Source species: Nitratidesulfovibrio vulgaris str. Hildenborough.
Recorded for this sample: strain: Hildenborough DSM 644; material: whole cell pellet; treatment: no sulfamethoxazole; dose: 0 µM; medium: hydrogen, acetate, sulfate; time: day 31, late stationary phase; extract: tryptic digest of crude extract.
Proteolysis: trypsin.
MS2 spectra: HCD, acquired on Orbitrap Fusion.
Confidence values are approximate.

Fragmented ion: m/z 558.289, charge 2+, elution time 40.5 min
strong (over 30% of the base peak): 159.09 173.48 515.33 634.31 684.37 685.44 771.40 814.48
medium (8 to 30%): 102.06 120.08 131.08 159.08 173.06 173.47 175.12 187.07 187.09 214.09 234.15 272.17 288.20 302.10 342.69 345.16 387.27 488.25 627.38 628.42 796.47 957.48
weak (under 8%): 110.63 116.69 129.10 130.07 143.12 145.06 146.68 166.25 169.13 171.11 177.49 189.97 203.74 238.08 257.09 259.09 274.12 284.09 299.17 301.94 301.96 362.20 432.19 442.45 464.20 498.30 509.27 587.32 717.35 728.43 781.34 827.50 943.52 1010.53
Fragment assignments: y1 at 175.12, y2 at 288.20, y3 at 387.27, y4 at 515.33, y5 at 628.42, y6 at 685.44, y7 at 814.48, y8 at 943.52, b2 at 173.06, b3 at 302.10, y4-NH3 at 498.30, y7-H2O at 796.47, b3-H2O at 284.09, a2 at 145.06, internal GLQ at 299.17, immonium E at 102.06
Ranked matches:
1. DGEEGLQVIR (0.99)
Elemental formula: C46H78N14O18; Theoretical neutral mass: 1114.5619 Da; Share of listed intensity explained: 36%; Bond coverage: 8 of 9; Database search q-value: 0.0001; Protein's organism: Nitratidesulfovibrio vulgaris; Measured neutral mass: 1114.563 Da; Order not shown by the fragments: D1-G2
Probably co-isolated: SAWSPVSEPR (2+, m/z 558.28): b2 at 159.08, y2 at 272.17, b3 at 345.16, b4 at 432.19, y4 at 488.25, y5 at 587.32, y6 at 684.37, y7 at 771.40, y8 at 957.48